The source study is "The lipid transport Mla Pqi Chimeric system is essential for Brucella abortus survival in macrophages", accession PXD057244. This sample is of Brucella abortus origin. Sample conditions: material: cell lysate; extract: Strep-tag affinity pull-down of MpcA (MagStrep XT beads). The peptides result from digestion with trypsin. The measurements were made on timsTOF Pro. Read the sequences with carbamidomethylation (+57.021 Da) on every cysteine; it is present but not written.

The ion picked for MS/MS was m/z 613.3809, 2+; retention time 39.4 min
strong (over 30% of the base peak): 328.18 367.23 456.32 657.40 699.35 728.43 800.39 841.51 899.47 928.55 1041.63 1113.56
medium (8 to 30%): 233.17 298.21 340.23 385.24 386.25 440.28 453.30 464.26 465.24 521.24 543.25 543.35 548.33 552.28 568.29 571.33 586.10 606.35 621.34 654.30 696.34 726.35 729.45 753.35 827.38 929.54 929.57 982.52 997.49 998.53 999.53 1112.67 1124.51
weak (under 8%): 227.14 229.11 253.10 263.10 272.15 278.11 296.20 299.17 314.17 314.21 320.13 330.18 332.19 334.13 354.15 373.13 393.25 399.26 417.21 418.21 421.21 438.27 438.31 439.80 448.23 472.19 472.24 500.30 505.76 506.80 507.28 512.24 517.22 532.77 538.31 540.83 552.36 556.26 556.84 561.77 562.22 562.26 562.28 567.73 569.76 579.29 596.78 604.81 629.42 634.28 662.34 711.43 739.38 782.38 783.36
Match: IALSIANSPLVK
How sure: near certain, 99%
Mods: none
Chemical formula: C56H100N14O16
Theoretical neutral mass: 1224.7442 Da
Error: +2.5 ppm
Intensity explained: 36%
Taxon: Brucella abortus
Observed mass: 1224.747 Da
Assignments: y4+ 456.32, y5+ 543.35, y6+ 657.40, y7+ 728.43, y8+ 841.51, y9+ 928.55, y10+ 1041.63, y11+ 1112.67, y11++ 556.84, b3+ 298.21, b4+ 385.24, y4-H2O+ 438.31, y11-NH3++ 548.33, b4-H2O+ 367.23, int LSI-H2O 296.20, int IAN 299.17, int LSI 314.21